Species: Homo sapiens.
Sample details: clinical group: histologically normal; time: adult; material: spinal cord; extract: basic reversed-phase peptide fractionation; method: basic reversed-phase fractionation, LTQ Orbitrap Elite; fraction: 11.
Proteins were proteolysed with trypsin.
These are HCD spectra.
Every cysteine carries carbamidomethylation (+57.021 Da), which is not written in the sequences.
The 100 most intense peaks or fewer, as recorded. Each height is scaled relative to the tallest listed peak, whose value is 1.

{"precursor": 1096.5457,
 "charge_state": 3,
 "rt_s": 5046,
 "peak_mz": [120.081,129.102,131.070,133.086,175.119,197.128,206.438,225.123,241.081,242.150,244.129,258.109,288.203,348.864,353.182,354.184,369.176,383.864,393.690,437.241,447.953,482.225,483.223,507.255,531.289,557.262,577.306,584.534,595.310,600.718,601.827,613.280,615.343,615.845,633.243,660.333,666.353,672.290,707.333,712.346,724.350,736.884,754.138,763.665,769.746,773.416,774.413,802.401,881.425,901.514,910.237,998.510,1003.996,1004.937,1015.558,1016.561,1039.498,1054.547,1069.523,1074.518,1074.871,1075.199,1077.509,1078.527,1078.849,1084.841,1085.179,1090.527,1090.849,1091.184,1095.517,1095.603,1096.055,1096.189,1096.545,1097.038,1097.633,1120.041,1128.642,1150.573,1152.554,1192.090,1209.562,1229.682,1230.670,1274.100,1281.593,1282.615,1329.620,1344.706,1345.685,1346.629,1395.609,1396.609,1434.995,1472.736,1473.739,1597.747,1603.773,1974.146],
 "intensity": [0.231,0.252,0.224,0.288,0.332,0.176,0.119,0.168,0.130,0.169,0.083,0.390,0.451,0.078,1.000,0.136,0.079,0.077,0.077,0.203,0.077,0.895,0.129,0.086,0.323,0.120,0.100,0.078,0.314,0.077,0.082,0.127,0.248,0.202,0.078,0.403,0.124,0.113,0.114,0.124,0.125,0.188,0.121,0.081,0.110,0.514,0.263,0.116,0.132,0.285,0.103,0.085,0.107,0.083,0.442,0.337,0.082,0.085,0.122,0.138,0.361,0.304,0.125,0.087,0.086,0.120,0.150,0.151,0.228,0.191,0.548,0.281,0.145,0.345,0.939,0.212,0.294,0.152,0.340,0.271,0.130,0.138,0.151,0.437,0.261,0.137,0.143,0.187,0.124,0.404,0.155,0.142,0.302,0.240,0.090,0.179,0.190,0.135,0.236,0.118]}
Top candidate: QLQELEDKQ(deam)NADISAMQDTINKLENELR
Estimated probability: 35%
Close rivals: QLQELEDKQN(deam)ADISAMQDTINKLENELR (30%); Q(deam)LQELEDKQNADISAMQDTINKLENELR (25%); QLQELEDKQNADISAMQDTINKLENELR at M+1 (5%)
Organism: Homo sapiens | Precursor neutral mass: 3286.615 Da
Identified fragments under the best match:
175.119: y1
225.123: b2-NH3
242.150: b2
244.129: internal DK
258.109: internal QE
288.203: y2
353.182: b3-NH3
354.184: b3-NH3 isotope
482.225: b4-NH3
531.289: y4
595.310: b5-NH3
615.343: y10 2+
615.845: y10 2+ isotope
660.333: y5
707.333: b12 2+
724.350: b6-NH3
736.884: y12 2+
773.416: y6
774.413: y6 isotope
802.401: y13 2+
901.514: y7
998.510: y8-NH3
1015.558: y8
1016.561: y8 isotope
1090.527: parent-H2O 3+
1096.545: parent 3+
1128.642: y9
1152.554: y20 2+
1209.562: b10-H2O
1229.682: y10
1274.100: y22 2+
1281.593: b11-NH3
1329.620: y23-H2O 2+
1344.706: y11